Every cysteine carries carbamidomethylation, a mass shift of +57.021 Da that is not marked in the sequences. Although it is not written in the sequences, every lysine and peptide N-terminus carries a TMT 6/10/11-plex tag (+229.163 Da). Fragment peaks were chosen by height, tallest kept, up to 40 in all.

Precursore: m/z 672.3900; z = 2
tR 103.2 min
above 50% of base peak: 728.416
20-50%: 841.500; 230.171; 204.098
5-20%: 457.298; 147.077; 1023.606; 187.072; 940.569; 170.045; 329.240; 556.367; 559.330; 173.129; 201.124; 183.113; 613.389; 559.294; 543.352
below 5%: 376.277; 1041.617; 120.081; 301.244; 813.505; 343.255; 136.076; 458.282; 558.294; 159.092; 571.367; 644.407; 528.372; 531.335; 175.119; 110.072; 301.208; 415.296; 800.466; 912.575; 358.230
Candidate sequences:
1. VQVGDIVTVGQ | very high
Modifications: only the fixed ones
Formula: C56[13C]4H103N14[15N]O19
Precursor mass error: -0.4 ppm
Bond coverage: 10 of 10
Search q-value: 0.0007
From protein: Small ribosomal subunit protein uS17A (RPS11A, P0CX47)
Location: 117-127
Organism: Saccharomyces cerevisiae
Observed mass: 1342.765 Da
Peptide ends: one end was not made by the enzyme
Residues the ladder does not order: none
Matched peaks:
- 728.416: b5
- 841.500: b6
- 230.171: whole tag
- 204.098: y2
- 457.298: b2
- 147.077: y1
- 1023.606: b8-H2O
- 187.072: y2-NH3
- 940.569: b7
- 329.240: b1
- 556.367: b3
- 173.129: internal-VT-CO
- 201.124: internal-VT
- 183.113: internal-VT-H2O
- 613.389: b4
- 1041.617: b8
- 301.244: a1
- 813.505: a6
- 528.372: a3
- 912.575: a7

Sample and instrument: The material is from Saccharomyces cerevisiae. The sample: strain: BY4743 (diploid); material: isolated nuclei. Digestion enzyme: trypsin. Mass spectrometer used: Q Exactive.